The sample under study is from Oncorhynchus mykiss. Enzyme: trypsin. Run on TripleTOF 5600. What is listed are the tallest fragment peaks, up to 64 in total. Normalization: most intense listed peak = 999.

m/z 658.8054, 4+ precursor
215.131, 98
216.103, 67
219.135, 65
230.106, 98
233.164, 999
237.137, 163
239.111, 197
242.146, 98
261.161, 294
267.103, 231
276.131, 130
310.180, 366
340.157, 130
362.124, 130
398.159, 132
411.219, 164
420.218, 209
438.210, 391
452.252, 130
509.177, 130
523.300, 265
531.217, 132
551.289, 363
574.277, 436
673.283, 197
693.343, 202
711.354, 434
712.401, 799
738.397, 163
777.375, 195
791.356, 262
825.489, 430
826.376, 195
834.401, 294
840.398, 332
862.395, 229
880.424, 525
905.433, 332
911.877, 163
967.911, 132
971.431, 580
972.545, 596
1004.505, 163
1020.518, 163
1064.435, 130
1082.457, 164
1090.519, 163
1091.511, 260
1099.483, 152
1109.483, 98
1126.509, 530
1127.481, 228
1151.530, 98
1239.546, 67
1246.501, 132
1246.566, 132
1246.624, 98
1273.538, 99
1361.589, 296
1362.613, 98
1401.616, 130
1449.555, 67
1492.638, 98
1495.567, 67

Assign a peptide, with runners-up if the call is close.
{"FLAAGTHLGGTNMDFQMEHYTYK": 0.99}

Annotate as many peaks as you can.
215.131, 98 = ?
216.103, 67 = ?
219.135, 65 = ?
230.106, 98 = ?
233.164, 999 = a2
237.137, 163 = ?
239.111, 197 = ?
242.146, 98 = ?
261.161, 294 = b2
267.103, 231 = ?
276.131, 130 = ?
310.180, 366 = y2
340.157, 130 = ?
362.124, 130 = ?
398.159, 132 = ?
411.219, 164 = y3
420.218, 209 = ?
438.210, 391 = ?
452.252, 130 = ?
509.177, 130 = ?
523.300, 265 = ?
531.217, 132 = ?
551.289, 363 = ?
574.277, 436 = y4
673.283, 197 = ?
693.343, 202 = y5-H2O
711.354, 434 = y5
712.401, 799 = ?
738.397, 163 = ?
777.375, 195 = ?
791.356, 262 = y21(3+)
825.489, 430 = ?
826.376, 195 = ?
834.401, 294 = ?
840.398, 332 = y6
862.395, 229 = ?
880.424, 525 = ?
905.433, 332 = ?
911.877, 163 = ?
967.911, 132 = y16(2+)
971.431, 580 = y7
972.545, 596 = ?
1004.505, 163 = ?
1020.518, 163 = ?
1064.435, 130 = ?
1082.457, 164 = y8-NH3
1090.519, 163 = ?
1091.511, 260 = ?
1099.483, 152 = y8
1109.483, 98 = ?
1126.509, 530 = ?
1127.481, 228 = ?
1151.530, 98 = ?
1239.546, 67 = ?
1246.501, 132 = ?
1246.566, 132 = y9
1246.624, 98 = ?
1273.538, 99 = ?
1361.589, 296 = y10
1362.613, 98 = ?
1401.616, 130 = ?
1449.555, 67 = ?
1492.638, 98 = y11
1495.567, 67 = ?

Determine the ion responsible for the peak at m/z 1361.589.
m/z: 1361.589 | Ion: y10 | Description: the last 10 residues (DFQMEHYTYK), charge 1+

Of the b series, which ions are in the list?
b2.